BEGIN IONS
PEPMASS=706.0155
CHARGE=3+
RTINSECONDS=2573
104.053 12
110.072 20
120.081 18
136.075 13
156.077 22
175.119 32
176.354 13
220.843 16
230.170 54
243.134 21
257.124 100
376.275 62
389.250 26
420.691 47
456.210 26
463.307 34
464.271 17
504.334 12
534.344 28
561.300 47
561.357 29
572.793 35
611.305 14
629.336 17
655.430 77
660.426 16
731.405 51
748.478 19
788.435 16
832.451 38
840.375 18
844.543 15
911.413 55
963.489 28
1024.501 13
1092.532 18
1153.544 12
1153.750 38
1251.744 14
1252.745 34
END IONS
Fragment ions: 175.119 y1; 389.250 y3; 561.300 y5; 731.405 y7; 832.451 y8; 963.489 y9; 1092.532 y10; 464.271 b2; 611.305 b3; 840.375 b5; 911.413 b6; 1024.501 b7; 1153.544 b8; 104.053 Imm-M; 136.075 Imm-Y; 230.170 tag ion
Match: [+229.1629]-AYM[+15.9949]NDALEMTGLGDTIR - confident
Calculated mass: 2115.0179 Da
Precursor error: +3.2 ppm
Intensity explained: 38%
Backbone bonds with an ion: 11 of 16
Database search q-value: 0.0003
Source protein: Indolepyruvate oxidoreductase subunit IorA (iorA, A0ABX6NCR0)
Measured neutral mass: 2115.025 Da

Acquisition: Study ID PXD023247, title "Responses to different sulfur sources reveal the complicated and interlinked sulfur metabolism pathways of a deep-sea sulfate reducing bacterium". The origin of the sample is Oceanidesulfovibrio marinus. Recorded for this sample: run type: fraction series; strain: CS1; material: cells. The sample was digested using trypsin. Instrument: Q Exactive Plus; fragmentation: HCD.